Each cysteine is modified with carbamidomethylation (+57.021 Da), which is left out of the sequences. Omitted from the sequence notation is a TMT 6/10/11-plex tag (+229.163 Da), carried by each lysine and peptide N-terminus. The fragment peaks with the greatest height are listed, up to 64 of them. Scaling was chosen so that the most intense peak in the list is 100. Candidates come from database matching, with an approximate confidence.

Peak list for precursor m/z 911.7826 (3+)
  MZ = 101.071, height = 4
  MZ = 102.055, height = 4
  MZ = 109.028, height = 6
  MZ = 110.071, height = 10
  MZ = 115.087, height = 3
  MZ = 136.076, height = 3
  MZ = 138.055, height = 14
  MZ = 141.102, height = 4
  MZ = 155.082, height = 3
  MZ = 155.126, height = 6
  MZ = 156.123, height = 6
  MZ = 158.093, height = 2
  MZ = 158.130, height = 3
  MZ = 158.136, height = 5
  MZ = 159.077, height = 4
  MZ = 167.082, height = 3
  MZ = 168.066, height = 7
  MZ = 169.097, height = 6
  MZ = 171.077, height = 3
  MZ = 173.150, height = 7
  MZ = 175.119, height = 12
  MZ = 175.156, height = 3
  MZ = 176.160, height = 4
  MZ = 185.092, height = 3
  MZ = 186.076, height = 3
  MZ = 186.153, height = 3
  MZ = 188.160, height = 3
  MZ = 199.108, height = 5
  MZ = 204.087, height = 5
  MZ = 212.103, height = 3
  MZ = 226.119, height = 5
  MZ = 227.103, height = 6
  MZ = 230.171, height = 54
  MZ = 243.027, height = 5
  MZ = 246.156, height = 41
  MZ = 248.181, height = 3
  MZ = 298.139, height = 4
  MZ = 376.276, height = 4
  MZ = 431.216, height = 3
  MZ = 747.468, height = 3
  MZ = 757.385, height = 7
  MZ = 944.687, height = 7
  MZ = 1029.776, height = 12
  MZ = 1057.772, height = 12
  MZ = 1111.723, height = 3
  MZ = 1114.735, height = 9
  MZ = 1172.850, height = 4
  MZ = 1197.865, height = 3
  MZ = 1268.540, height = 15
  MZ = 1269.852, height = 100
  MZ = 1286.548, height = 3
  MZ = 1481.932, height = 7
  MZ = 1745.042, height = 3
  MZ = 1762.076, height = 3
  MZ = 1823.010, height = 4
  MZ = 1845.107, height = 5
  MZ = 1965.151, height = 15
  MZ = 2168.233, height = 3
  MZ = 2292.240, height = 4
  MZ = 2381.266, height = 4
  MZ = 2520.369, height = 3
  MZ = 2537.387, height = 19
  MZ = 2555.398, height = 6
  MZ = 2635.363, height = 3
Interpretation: KKIPDPDS[Phospho]DDVS[Phospho]EVDAR
Match probability: 90%
Close rivals: none found
Mods: phosphorylation on S8 and phosphorylation on S12 | Molecular formula: C102[13C]12H190N25[15N]3O44P2 | Calculated mass: 2732.3280 Da | Precursor error: -0.7 ppm | Intensity explained: 49% | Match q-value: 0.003 | Taxon: Homo sapiens | Neutral mass: 2732.326 Da | Residues the ladder does not order: K1-K2, P4-D5, P6-D7, S8-D15
Labelled peaks: 102.055 imm(E), 158.093 y1-NH3, 175.119 y1, 230.171 intact tag, 246.156 y2, 757.385 y7-H3PO4, 944.687 b2, 1029.776 a3, 1057.772 b3, 1269.852 b5, 1481.932 b7

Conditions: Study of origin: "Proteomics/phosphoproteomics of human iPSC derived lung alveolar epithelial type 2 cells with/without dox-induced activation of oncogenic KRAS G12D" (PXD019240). Sample source (organism): Homo sapiens. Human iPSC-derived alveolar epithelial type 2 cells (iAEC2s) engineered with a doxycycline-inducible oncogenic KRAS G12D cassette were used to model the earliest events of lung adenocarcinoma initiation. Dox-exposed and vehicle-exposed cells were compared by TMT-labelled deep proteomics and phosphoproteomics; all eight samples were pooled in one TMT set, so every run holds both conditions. Experimental condition: strain: iPSC line with NKX2-1 GFP and SFTPC tdTomato reporters; material: iPSC-derived alveolar epithelial type 2 cells; genotype: doxycycline-inducible KRAS G12D in AAVS1; extract: phosphopeptide enrichment; tmt mix: doxycycline vs vehicle. The protease used was trypsin. Instrument for these spectra: Q Exactive HF-X. Note that fragments of known charge are reported as if singly charged.